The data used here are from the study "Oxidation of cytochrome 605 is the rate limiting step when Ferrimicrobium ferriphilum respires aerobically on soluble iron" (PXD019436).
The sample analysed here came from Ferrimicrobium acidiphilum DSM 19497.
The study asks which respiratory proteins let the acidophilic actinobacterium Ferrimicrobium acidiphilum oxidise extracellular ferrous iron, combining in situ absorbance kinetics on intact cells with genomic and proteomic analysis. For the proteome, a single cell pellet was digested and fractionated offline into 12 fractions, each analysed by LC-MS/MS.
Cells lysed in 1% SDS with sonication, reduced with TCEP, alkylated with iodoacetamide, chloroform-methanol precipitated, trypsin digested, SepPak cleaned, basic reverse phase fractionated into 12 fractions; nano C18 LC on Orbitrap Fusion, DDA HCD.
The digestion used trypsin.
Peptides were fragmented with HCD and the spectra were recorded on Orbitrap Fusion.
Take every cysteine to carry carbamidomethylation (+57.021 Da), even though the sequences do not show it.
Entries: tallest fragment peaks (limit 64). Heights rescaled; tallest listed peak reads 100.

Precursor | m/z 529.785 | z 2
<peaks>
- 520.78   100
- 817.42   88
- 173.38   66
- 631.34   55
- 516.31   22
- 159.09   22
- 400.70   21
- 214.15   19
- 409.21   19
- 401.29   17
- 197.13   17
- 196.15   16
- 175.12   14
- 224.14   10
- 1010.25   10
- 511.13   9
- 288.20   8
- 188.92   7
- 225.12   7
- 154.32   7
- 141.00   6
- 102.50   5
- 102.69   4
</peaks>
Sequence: QLWDDILR (prob. 0.99)
Mods: none | Chemical formula: C48H75N13O14 | Theoretical neutral mass: 1057.5556 Da | Backbone bonds with an ion: 6 of 7 | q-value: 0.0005 | Protein match: DUF262 domain-containing protein (FEAC_28740, A0A0D8FQI6) | Observed mass: 1057.555 Da | Order not shown by the fragments: Q1-L2
Peaks accounted for: 159.09: immonium W; 175.12: y_1; 214.15: a_2; 224.14: b_2-18; 225.12: b_2-17; 288.20: y_2; 400.70: y_6-17^2; 401.29: y_3; 409.21: y_6^2; 516.31: y_4; 520.78: precursor-18^2; 631.34: y_5; 817.42: y_6